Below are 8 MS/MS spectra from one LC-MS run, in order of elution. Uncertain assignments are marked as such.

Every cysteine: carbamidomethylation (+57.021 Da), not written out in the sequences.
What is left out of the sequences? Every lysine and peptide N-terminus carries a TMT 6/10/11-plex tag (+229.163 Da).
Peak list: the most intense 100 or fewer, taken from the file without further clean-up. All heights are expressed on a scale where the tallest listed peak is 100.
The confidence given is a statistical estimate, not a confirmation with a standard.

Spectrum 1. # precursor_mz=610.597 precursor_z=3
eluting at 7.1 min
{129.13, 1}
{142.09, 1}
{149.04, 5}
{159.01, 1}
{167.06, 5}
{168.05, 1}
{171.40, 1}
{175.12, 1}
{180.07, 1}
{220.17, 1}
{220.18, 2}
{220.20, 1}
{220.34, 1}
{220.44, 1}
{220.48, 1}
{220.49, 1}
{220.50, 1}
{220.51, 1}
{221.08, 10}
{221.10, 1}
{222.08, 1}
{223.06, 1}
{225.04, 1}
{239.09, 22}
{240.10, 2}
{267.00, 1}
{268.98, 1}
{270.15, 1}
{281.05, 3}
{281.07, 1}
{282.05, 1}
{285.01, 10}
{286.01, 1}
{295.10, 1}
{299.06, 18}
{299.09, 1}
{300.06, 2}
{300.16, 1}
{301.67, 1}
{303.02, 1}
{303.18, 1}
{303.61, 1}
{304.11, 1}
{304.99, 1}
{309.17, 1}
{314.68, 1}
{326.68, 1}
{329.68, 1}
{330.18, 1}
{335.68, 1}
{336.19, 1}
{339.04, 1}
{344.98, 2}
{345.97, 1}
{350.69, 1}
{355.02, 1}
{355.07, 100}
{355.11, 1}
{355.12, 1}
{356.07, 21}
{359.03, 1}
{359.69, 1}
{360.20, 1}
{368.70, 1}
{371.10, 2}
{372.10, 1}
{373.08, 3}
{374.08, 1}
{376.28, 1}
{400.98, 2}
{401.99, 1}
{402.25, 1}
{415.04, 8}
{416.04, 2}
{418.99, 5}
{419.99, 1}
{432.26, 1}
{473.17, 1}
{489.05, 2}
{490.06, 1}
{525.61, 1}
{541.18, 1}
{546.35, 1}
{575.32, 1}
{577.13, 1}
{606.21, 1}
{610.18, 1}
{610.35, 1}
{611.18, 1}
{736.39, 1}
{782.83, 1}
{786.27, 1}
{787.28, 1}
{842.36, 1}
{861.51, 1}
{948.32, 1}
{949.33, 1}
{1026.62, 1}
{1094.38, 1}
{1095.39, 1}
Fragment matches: no assignments
Suggested sequence: not identified

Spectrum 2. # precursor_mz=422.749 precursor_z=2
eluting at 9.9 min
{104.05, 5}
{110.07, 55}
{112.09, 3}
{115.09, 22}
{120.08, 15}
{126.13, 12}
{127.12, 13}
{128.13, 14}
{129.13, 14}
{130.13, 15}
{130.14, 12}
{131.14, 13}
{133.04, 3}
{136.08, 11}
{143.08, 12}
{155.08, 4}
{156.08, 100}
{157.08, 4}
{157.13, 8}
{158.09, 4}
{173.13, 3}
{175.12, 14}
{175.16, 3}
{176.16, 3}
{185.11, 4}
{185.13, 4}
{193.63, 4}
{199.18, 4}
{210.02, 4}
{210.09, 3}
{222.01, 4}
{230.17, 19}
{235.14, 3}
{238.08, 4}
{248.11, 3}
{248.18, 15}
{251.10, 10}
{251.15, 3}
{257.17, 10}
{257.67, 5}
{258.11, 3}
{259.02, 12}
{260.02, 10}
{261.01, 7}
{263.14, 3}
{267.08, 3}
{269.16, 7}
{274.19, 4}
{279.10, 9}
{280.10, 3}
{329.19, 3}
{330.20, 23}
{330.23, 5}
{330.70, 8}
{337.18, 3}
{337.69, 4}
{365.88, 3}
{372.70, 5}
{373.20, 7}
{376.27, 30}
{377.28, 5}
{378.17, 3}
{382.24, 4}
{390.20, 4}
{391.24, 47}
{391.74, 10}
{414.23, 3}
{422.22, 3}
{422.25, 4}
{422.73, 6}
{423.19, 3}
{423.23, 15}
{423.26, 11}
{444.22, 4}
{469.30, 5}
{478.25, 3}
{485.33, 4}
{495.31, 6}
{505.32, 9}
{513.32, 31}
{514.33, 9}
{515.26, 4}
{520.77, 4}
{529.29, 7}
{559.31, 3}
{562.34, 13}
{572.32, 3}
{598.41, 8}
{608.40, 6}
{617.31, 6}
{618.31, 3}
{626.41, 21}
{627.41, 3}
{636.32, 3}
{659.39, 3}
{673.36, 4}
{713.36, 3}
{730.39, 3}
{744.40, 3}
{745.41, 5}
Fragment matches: no assignments
Suggested sequence: unknown

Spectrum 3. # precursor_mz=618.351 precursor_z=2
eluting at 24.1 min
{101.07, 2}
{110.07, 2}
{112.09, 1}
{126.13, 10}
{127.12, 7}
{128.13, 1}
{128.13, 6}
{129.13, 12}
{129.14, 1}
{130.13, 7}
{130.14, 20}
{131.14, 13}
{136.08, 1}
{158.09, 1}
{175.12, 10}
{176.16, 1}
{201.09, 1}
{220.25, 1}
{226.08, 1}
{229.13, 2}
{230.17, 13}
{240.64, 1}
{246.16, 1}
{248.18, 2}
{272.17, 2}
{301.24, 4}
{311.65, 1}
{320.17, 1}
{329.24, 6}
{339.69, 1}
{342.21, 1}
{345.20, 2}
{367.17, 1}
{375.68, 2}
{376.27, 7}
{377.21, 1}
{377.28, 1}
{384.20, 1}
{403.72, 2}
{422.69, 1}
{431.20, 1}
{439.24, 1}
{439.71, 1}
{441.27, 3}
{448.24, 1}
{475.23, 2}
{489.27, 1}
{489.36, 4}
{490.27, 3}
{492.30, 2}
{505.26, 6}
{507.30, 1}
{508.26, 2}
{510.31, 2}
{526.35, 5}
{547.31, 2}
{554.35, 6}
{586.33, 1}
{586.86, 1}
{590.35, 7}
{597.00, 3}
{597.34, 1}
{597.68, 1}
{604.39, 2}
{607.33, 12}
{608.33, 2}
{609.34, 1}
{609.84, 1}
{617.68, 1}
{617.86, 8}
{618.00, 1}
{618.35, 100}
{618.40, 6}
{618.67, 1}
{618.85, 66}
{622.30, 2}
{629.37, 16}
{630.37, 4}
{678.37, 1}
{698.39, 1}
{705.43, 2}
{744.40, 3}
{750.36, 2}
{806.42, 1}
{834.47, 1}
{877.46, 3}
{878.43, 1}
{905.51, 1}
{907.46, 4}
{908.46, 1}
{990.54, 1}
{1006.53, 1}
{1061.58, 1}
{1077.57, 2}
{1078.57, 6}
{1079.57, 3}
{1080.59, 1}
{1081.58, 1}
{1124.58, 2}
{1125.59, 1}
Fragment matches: no assignments
Suggested sequence: unknown

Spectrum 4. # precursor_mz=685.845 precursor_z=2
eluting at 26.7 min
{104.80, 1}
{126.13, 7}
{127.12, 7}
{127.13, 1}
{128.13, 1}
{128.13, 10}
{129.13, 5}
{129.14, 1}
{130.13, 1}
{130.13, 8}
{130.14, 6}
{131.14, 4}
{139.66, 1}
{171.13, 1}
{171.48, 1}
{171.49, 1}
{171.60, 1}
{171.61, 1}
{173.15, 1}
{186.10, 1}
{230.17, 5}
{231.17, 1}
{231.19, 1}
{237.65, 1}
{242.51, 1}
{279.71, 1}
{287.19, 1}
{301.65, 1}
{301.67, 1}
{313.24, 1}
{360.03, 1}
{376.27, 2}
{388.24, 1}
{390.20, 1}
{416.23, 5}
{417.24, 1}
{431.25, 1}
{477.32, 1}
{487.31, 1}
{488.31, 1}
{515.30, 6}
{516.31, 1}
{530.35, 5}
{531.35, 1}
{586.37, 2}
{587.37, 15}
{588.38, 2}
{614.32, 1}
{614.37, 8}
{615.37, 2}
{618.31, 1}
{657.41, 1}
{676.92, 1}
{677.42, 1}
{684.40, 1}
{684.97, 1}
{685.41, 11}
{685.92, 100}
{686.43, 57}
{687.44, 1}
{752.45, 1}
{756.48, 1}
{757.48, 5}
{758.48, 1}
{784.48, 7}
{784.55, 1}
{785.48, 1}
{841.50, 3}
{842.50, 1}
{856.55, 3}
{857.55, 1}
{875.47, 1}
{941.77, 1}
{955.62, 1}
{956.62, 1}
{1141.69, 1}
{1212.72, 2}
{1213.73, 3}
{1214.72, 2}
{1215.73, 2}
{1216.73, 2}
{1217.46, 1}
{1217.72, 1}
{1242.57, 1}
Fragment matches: no assignments
Suggested sequence: no peptide assigned
Seems to contain ions of: GEVVAVGPGK, charge 2, m/z 685.92; its peaks: y1 376.27, b2 416.23, b3 515.30, y3 530.35, y4 587.37, b4 614.37, y6 757.48, b6 784.48, b7 841.50, y7 856.55, y8 955.62

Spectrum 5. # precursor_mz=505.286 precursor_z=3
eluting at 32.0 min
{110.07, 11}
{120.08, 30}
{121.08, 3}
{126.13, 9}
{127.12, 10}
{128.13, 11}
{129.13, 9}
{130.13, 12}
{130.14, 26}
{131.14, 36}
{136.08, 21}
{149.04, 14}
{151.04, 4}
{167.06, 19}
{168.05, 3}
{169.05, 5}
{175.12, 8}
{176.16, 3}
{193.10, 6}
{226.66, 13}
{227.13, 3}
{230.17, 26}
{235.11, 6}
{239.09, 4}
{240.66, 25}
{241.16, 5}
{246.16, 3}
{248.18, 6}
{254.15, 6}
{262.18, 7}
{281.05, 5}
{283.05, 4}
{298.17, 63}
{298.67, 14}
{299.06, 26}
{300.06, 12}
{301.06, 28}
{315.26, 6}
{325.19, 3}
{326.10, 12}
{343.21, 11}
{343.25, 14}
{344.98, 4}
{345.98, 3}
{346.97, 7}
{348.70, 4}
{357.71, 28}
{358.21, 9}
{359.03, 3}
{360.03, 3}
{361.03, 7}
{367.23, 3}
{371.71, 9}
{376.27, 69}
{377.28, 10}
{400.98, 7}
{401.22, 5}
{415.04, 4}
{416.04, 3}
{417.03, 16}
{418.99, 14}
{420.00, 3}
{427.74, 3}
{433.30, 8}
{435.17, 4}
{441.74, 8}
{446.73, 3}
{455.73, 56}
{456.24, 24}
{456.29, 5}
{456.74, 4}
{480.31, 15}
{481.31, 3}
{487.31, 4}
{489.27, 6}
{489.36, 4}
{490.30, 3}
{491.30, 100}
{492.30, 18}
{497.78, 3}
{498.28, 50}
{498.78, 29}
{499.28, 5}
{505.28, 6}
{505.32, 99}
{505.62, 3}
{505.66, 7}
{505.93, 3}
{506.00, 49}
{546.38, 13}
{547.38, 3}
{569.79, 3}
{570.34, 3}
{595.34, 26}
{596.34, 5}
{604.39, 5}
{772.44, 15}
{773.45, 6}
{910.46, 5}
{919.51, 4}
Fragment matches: no assignments
Suggested sequence: none found

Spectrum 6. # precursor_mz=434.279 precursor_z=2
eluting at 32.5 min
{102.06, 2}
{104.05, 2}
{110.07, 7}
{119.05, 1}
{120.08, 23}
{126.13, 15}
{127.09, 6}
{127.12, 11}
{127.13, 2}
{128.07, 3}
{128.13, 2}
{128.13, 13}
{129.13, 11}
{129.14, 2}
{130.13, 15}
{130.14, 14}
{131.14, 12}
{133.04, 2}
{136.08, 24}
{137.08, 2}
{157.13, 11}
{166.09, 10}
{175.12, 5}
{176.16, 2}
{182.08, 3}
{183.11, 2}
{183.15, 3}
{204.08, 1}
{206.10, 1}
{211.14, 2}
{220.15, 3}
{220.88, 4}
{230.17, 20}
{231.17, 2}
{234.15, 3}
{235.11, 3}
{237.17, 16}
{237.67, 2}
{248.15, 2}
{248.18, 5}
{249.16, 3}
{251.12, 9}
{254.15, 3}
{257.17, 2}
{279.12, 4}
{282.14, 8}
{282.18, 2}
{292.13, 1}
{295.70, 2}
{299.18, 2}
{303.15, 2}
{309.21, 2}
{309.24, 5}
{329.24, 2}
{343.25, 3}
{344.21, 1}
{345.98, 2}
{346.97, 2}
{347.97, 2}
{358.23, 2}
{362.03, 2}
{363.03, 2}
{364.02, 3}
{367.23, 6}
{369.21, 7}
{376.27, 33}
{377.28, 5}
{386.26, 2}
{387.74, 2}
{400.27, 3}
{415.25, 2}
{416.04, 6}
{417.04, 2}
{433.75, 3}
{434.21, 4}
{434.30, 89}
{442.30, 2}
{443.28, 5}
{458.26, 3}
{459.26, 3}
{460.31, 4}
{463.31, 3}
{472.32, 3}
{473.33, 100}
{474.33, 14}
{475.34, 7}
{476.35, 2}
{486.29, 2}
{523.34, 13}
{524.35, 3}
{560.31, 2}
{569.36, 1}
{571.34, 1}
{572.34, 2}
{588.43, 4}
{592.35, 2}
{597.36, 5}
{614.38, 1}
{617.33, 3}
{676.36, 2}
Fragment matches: no assignments
Suggested sequence: unknown

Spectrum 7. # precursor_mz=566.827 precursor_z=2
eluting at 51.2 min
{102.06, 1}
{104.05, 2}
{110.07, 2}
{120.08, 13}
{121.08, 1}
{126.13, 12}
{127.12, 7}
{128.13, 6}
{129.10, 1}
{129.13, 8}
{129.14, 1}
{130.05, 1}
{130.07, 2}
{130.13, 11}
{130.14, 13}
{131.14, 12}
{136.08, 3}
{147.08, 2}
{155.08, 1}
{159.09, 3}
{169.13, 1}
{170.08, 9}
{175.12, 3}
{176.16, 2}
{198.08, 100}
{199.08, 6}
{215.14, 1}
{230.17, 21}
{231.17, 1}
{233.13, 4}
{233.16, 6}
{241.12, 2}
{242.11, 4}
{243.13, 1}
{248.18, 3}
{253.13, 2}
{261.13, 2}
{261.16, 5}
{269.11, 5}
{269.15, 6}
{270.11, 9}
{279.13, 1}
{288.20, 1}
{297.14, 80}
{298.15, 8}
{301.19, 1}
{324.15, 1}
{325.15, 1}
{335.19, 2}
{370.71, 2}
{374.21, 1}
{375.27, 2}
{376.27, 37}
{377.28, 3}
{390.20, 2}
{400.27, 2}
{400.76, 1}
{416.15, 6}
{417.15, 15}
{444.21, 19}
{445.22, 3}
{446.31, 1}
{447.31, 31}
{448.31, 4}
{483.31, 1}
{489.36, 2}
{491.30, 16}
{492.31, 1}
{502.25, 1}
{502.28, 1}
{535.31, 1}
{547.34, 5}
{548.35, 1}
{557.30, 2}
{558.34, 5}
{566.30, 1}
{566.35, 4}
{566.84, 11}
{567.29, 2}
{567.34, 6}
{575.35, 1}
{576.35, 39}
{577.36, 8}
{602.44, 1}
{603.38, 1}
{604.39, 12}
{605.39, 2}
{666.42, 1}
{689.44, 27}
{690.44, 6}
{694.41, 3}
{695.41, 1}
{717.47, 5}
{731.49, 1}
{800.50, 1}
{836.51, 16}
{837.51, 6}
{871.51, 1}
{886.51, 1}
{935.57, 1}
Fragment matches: no assignments
Suggested sequence: no reliable match

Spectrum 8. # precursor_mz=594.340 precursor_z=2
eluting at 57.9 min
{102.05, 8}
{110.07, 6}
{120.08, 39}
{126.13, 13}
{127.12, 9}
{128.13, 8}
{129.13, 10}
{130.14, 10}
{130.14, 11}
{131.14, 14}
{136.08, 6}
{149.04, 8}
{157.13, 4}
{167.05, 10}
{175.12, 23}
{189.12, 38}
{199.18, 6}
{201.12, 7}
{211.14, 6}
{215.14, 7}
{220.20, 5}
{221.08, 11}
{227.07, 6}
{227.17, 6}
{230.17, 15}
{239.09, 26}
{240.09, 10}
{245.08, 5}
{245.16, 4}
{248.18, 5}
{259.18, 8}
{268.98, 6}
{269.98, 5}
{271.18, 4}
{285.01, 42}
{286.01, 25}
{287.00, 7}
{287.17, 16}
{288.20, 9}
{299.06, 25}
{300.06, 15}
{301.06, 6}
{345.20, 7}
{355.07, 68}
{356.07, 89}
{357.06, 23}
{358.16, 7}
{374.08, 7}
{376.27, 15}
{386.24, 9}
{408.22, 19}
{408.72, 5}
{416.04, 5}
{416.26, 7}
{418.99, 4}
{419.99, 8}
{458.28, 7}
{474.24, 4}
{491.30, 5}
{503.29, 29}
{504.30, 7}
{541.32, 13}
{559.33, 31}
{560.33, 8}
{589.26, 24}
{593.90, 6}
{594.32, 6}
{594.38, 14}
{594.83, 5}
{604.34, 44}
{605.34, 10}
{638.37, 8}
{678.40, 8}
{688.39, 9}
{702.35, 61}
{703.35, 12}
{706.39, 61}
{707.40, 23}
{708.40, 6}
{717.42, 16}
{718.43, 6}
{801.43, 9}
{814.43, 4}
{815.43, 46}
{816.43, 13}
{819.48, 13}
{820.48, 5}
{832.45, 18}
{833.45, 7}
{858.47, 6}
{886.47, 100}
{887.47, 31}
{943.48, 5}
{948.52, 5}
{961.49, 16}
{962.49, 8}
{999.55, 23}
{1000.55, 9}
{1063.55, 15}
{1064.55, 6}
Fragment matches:
102.05 E immonium
126.13 reporter ion
127.12 reporter ion
128.13 reporter ion
129.13 reporter ion
130.14 reporter ion
130.14 reporter ion
131.14 reporter ion
189.12 y2
230.17 tag ion
474.24 b2
589.26 b3
702.35 b4
703.35 b4 13C
815.43 b5
816.43 b5 13C
858.47 a6
886.47 b6
887.47 b6 13C
999.55 b7
1000.55 b7 13C
Suggested sequence: EDDILAIIG
Probability: 0.80
Looks chimeric with: DLTFIEDLTSQIR, charge 3, m/z 594.00; its peaks: y1 175.12, y2 288.20, y3 416.26, b2 458.28, y4 503.29, b3 559.33, y5 604.34, b4 706.39, y6 717.42, b5 819.48, y7 832.45, b6 948.52, y8 961.49, b7 1063.55

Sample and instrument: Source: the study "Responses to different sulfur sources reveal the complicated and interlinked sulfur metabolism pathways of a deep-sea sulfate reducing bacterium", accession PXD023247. Sample organism: Oceanidesulfovibrio marinus. The sample: run type: fraction series; strain: CS1; material: cells. The protease used was trypsin. Instrument: Q Exactive Plus, HCD.